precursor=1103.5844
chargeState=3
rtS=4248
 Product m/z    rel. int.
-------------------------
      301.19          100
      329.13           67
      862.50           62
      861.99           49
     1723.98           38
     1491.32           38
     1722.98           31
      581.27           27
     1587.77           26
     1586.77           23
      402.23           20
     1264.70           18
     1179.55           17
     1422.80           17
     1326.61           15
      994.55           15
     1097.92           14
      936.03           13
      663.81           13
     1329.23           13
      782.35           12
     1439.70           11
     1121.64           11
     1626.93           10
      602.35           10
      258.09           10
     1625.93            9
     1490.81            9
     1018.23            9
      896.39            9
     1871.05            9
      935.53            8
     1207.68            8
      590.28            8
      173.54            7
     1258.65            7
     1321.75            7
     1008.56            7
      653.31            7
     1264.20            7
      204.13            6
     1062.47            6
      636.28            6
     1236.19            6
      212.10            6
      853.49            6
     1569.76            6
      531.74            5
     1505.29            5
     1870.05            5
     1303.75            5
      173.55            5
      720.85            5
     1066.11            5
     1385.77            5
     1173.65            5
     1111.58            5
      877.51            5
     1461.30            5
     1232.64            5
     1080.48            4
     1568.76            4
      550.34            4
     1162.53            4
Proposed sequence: unassigned
Neutral mass: 3307.731 Da

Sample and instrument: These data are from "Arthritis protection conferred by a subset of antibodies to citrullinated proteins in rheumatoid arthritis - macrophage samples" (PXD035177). Organism: Mus musculus. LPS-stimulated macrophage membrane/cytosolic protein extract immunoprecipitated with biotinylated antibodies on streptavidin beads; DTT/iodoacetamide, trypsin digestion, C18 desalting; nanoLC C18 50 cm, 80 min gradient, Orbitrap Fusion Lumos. Sample conditions: material: macrophage protein extract; treatment: LPS stimulation overnight; dose: 500 ng/ml LPS; extract: immunoprecipitation with biotinylated monoclonal antibody. Digestion protease: trypsin. Peptides were fragmented with HCD and the spectra were recorded on Orbitrap Fusion Lumos.